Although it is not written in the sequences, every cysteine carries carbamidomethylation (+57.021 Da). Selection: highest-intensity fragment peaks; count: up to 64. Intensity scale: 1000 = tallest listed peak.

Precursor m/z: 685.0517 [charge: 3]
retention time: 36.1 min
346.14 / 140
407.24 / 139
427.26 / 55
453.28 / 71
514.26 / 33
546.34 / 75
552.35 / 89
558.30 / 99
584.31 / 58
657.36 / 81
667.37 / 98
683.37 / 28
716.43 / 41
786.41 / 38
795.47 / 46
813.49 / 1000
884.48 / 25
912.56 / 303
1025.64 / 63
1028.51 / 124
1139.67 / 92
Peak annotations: 1028.51 y(9), 813.49 b(8), 407.24 b(8)²⁺, 912.56 b(9) +V, 1025.64 b(10) +I, 683.37 b(7)-NH3, 795.47 b(8)-H2O
Leading candidate: KIARSGSIVIM(ox)SIHQPSGR (0.60)
Observed mass: 2052.133 Da

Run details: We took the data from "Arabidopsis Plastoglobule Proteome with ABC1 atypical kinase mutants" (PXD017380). The sample was taken from Arabidopsis thaliana. The protease used was trypsin. Analysis was carried out on Q Exactive.